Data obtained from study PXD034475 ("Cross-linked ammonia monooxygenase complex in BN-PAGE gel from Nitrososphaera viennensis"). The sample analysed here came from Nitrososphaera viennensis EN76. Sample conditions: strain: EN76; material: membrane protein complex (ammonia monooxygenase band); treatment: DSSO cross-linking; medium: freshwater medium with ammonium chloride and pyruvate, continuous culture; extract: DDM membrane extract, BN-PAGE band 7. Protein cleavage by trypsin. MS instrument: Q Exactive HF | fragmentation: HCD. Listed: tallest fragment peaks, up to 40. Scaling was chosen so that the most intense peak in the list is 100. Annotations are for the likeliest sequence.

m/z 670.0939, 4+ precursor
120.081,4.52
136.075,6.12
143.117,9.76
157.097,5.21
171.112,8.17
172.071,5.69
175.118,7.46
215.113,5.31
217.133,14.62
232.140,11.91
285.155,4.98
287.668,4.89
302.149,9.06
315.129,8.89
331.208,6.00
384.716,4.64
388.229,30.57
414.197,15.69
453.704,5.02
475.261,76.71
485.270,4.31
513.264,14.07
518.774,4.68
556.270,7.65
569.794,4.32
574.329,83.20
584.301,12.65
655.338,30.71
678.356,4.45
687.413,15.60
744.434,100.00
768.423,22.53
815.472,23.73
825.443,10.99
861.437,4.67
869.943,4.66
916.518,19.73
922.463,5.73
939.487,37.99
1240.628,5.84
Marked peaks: 175.118 is y1, 232.140 is y2, 331.208 is y3, 388.229 is y4, 475.261 is y5, 574.329 is y6, 287.668 is y6^2+, 687.413 is y7, 744.434 is y8, 815.472 is y9, 916.518 is y10, 869.943 is y18^2+, 157.097 is b2, 414.197 is b4, 513.264 is b5, 584.301 is b6, 655.338 is b7, 768.423 is b8, 825.443 is b9, 939.487 is b10, 1240.628 is b13, 215.113 is y2-NH3, 922.463 is b10-NH3, 485.270 is a5, 143.117 is internal VA-CO, 171.112 is internal VA, 172.071 is internal GN, 285.155 is internal IGN, 302.149 is internal PFG, 315.129 is internal GEQ, 120.081 is imm(F)
Shortlist: {"VGEQVAAIGNPFGLSSSM(+15.99)TAGIVSGVGR": 0.99}
Modified residues: oxidation on M18; Calculated mass: 2676.3541 Da; Error: -2.8 ppm; Explained intensity: 92%; From protein: Putative 2-alkenal reductase (NVIE_011300, A0A060HP70); Protein positions: 180-207; Organism: Nitrososphaera viennensis